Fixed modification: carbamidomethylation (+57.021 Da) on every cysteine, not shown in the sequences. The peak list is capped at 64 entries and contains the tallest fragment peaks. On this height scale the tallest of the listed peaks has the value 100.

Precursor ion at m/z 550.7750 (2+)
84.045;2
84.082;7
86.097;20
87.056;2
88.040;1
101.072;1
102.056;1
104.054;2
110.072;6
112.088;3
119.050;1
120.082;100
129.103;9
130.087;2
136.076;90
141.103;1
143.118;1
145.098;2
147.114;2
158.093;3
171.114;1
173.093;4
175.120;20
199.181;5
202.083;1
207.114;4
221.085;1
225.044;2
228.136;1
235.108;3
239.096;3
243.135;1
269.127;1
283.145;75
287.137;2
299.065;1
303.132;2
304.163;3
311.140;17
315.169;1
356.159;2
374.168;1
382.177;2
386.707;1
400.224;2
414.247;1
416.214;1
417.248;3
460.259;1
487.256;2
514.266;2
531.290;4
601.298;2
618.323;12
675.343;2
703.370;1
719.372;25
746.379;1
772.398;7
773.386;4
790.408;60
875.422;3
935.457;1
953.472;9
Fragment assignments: 175.120 (y1), 304.163 (y2), 417.248 (y3), 531.290 (y4), 618.323 (y5), 719.372 (y6), 790.408 (y7), 953.472 (y8), 311.140 (b2), 382.177 (b3), 158.093 (y1-NH3), 287.137 (y2-NH3), 400.224 (y3-NH3), 514.266 (y4-NH3), 601.298 (y5-NH3), 772.398 (y7-H2O), 773.386 (y7-NH3), 386.707 (y7-H2O++), 935.457 (y8-H2O), 283.145 (a2), 145.098 (internal-AT-CO), 173.093 (internal-AT), 202.083 (internal-SN), 207.114 (internal-YA-CO), 228.136 (internal-NL), 235.108 (internal-YA), 243.135 (internal-LE), 303.132 (internal-TSN), 315.169 (internal-SNL), 374.168 (internal-ATSN), 416.214 (internal-TSNL), 84.045 (immonium E-H2O), 86.097 (immonium L/I), 87.056 (immonium N), 102.056 (immonium E), 112.088 (immonium R-NH3), 120.082 (immonium F), 136.076 (immonium Y)
Assignment: FYATSNLER
Reliability: secure, 99%
Modifications: none
Error: +5.1 ppm
Bonds covered: 8 of 8
Residues the ladder does not order: none

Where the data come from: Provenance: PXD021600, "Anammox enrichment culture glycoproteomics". Species listed for the study: Candidatus Kuenenia stuttgartensis and Candidatus Brocadia sapporoensis. Sample details: material: enrichment culture biomass. The proteins had been digested by trypsin. Instrument and fragmentation method: Q Exactive, HCD.